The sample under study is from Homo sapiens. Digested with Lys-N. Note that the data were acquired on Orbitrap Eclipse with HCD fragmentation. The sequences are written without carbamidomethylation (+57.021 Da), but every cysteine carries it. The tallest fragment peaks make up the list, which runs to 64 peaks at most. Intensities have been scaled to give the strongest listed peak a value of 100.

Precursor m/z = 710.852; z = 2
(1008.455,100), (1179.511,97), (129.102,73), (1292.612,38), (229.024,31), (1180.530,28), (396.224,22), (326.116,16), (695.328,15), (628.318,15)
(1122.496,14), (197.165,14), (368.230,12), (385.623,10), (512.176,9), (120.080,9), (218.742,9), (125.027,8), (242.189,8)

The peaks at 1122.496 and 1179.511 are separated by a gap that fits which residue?
The gap is 57.015, which matches glycine (G), residue mass 57.021.

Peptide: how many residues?
A total of 12 residues.

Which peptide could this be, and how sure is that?
KLGNPTDRNVCF
Certainty: 0.99
Other candidates: nothing close

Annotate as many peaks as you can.
- Imm-F, 120.08
- b2+, 242.19
- y2+, 326.12
- b4-NH3+, 396.22
- b11++, 628.32
- y5+, 695.33
- y8+, 1008.46
- y9+, 1122.50
- y10+, 1179.51
- y11+, 1292.61

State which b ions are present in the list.
b2 and b11.

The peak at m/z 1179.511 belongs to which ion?
m/z 1179.511 is identified as y10+, representing the last 10 residues (GNPTDRNVCF), charge 1+.

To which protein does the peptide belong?
Vesicle-associated membrane protein-associated protein B/C (VAPB, O95292), residues 31 to 42.

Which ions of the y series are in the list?
y2, y5, y8, y9, y10 and y11.